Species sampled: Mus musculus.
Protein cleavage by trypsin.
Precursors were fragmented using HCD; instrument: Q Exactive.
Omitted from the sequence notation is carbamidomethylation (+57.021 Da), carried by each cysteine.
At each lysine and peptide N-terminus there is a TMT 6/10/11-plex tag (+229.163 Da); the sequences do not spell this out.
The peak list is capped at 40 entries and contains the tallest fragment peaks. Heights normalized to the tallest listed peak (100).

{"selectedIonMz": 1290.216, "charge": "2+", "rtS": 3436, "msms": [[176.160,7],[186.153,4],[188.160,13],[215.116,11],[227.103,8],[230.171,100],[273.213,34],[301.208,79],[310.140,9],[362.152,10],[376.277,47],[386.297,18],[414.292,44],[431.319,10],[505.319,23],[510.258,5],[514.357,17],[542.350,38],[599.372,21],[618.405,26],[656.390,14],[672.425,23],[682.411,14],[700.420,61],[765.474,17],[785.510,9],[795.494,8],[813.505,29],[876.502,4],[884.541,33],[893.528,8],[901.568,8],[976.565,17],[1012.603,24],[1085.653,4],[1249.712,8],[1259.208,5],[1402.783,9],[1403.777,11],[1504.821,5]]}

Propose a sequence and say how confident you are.
ALQGTIAQTPETVM(+15.99)QFLEK
Probability correct: 99%

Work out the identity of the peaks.
227.103 int PE | 230.171 whole tag | 273.213 a1 | 301.208 b1 | 376.277 y1 | 386.297 a2 | 414.292 b2 | 505.319 y2 | 514.357 a3 | 542.350 b3 | 599.372 b4 | 618.405 y3 | 672.425 a5 | 682.411 b5-H2O | 700.420 b5 | 765.474 y4 | 785.510 a6 | 795.494 b6-H2O | 813.505 b6 | 876.502 y5-NH3 | 884.541 b7 | 893.528 y5 | 976.565 y6-CH4SO | 1012.603 b8 | 1402.783 y10-CH4SO | 1403.777 y10-CH4SO iso1

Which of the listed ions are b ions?
b1, b2, b3, b4, b5, b6, b7 and b8.

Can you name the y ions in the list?
y1, y2, y3, y4 and y5.

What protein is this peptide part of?
Mitochondrial intermediate peptidase (Mipep, A6H611), residues 303 to 321.

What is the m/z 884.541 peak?
The peak at m/z 884.541 is assigned to b7, which represents the first 7 residues (ALQGTIA), charge 1+.